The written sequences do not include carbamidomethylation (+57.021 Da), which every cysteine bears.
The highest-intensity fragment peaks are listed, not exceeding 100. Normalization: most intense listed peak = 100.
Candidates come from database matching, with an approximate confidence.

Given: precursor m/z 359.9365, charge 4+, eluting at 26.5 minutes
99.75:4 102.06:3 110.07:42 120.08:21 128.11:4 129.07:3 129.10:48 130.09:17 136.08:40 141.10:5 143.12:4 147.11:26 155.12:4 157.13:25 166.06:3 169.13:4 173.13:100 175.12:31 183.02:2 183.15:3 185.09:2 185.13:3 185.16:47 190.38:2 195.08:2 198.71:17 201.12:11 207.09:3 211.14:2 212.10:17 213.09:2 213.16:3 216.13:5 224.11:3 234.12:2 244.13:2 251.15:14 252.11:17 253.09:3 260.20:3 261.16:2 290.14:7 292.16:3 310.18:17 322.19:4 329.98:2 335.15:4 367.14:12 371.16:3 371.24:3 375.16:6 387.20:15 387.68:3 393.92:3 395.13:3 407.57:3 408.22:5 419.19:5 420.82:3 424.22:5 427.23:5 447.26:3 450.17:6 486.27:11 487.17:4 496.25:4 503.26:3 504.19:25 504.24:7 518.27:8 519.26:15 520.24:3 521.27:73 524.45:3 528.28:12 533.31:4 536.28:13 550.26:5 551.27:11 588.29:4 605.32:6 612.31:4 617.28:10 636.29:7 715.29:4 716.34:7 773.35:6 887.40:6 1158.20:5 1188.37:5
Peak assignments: 147.11 is y1, 310.18 is y2, 424.22 is y3, 521.27 is y4, 636.29 is y5, 773.35 is y6, 887.40 is y7, 201.12 is b2, 129.10 is y1-H2O, 130.09 is y1-NH3, 292.16 is y2-H2O, 503.26 is y4-H2O, 504.24 is y4-NH3, 173.13 is a2, 367.14 is internal-NHD, 375.16 is internal-PNY, 504.19 is internal-HNHD, 110.07 is H immonium, 136.08 is Y immonium
Peptide: SLVIHNHDPNYK (99%)
Molecular formula: C64H97N19O19
Theoretical neutral mass: 1435.7208 Da
Error: -2.7 ppm
Bond coverage: 8 of 11
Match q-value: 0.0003
Protein match: Putative lung seven transmembrane receptor (A0A3Q0KSQ0)
Position in protein: 104-115

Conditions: The specimen is from Schistosoma mansoni. Recorded for this sample: material: esophageal fragment of adult worm; time: adult, 45 days after mouse infection. Digestion was done with trypsin. Spectrometer: Q Exactive HF.